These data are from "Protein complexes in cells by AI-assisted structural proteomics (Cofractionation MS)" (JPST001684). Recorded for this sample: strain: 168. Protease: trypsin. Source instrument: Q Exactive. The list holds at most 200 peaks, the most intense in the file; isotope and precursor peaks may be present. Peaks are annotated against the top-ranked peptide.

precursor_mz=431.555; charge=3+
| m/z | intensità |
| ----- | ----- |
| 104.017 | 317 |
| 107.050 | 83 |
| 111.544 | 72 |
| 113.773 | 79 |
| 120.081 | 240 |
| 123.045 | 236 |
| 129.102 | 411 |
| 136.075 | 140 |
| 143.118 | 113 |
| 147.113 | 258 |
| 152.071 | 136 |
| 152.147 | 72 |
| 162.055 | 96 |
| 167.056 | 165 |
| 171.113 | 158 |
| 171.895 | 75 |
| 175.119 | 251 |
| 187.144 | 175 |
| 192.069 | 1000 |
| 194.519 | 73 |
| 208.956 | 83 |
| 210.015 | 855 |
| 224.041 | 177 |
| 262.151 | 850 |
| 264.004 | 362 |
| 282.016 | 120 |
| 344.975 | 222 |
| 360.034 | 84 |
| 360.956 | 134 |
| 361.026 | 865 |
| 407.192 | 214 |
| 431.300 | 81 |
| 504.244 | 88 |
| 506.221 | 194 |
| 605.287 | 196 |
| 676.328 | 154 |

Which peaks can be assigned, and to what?
175.12 = y1, 262.15 = y2, 506.22 = y4, 605.29 = y5, 676.33 = y6, 407.19 = b3, 504.24 = b4, 136.08 = imm Y

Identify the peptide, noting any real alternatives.
KYDPLAVEDSR - 99%

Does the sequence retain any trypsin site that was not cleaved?
missed=1; after K1.

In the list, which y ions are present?
y1, y2, y4, y5 and y6.